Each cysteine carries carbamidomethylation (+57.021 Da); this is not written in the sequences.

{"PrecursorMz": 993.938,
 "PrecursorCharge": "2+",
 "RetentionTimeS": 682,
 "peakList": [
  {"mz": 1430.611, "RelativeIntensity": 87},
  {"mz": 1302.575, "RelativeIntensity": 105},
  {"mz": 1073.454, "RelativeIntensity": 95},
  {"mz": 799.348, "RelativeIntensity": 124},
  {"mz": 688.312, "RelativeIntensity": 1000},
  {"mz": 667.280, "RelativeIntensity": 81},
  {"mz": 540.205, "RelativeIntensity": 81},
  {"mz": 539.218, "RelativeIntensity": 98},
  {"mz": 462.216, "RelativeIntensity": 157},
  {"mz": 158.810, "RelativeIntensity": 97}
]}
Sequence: EGNQQQTQEQQPEGEEK
Posterior probability: 0.90
Elemental formula: C78H123N25O36 | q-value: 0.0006 | Source protein: Heat shock 70 kDa protein cognate 5 (A0A7M7LL53) | Position in protein: 665-681 | Protein's organism: Nasonia vitripennis | Precursor neutral mass: 1985.861 Da | Stretches of unproven order: E1-Q5, T7-Q8, E9-Q11, P12-E13, G14-K17
Fragment assignments: 462.216 y(4), 539.218 b(5)-H2O, 540.205 b(5)-NH3, 667.280 b(6)-H2O, 688.312 y(6), 799.348 y(7)-NH3, 1073.454 y(9), 1302.575 y(11), 1430.611 y(12)

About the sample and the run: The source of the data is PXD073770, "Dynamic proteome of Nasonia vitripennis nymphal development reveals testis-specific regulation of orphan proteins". The sample under study is from Nasonia vitripennis. Cleaved with trypsin. These spectra were measured on Q Exactive HF.